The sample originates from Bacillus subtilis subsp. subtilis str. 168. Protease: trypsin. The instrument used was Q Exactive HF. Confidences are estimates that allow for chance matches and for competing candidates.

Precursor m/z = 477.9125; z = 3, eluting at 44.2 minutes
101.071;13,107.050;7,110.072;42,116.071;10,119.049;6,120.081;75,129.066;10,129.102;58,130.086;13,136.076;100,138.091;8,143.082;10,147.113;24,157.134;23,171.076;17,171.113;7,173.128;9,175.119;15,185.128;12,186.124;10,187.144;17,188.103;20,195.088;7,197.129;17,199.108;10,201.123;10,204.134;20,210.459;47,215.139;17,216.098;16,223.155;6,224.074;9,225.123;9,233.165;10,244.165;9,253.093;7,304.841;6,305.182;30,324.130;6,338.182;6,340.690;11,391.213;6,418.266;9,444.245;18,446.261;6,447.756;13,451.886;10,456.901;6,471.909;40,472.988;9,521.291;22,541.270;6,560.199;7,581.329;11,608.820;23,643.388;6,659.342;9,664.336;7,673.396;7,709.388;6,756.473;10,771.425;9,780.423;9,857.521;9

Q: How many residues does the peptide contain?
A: Peptide length = 13 residues.

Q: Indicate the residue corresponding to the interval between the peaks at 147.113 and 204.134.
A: A residue mass of 57.021, that of glycine (G), matches the observed gap of 57.021.

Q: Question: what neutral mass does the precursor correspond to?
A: M = (m/z − 1.00728) × 3 = 1430.716 Da.

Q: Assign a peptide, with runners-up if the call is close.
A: {"NTADHIAQYLTGK": 0.99}

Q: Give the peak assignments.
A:
ion	m/z
imm. Q	101.071
imm. H	110.072
y(1)-H2O	129.102
y(1)-NH3	130.086
imm. Y	136.076
y(1)	147.113
y(2)-H2O	186.124
a(2)	188.103
y(4)-NH3(2+)	201.123
y(2)	204.134
b(2)	216.098
y(3)	305.182
internal ADH	324.130
y(4)	418.266
precursor-H2O(3+)	471.909
y(5)	581.329
y(11)(2+)	608.820
y(12)(2+)	659.342
y(6)	709.388
y(7)	780.423

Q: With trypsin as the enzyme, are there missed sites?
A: Missed cleavages: none.

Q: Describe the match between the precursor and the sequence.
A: The error is +0.2 ppm, given a calculated m/z of 477.9124.

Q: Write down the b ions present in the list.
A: b2.